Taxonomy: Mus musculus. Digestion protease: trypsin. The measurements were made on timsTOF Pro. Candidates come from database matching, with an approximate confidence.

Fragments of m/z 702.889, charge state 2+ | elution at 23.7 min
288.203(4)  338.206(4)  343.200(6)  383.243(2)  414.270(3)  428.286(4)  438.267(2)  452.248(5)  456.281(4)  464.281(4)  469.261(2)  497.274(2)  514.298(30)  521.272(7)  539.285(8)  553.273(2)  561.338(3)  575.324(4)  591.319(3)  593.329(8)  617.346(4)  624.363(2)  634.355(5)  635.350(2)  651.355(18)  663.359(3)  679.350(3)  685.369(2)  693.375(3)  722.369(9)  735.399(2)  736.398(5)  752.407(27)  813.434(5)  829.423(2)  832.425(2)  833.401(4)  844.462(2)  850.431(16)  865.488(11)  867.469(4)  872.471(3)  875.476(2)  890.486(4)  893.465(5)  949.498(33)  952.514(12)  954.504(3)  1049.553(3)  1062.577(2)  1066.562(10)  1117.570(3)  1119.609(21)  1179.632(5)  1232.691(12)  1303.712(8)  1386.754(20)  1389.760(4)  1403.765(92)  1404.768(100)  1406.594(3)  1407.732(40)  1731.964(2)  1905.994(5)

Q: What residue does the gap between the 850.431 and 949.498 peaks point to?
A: Gap 99.067: valine (V), residue mass 99.068.

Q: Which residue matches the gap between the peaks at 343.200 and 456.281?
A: Subtraction gives 113.081, which matches the residue mass of leucine or isoleucine (L/I) (113.084).

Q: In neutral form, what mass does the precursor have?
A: Evaluating 2 × (m/z − 1.00728) gives 1403.763 Da.

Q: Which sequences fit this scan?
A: TALGIVQEEGFLK
Est. probability: 0.99
Runners-up: none found

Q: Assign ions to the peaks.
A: {"b4": 343.200, "a5": 428.286, "b5-H2O": 438.267, "b5": 456.281, "y4": 464.281, "y5-H2O": 575.324, "y5": 593.329, "y6": 722.369, "y7-H2O": 832.425, "y7-NH3": 833.401, "y7": 850.431, "y8": 949.498, "y9": 1062.577, "y10": 1119.609, "y11": 1232.691, "y12": 1303.712, "parent": 1404.768}

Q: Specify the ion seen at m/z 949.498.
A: Peak at m/z 949.498, assigned y8: the last 8 residues (VQEEGFLK), charge 1+.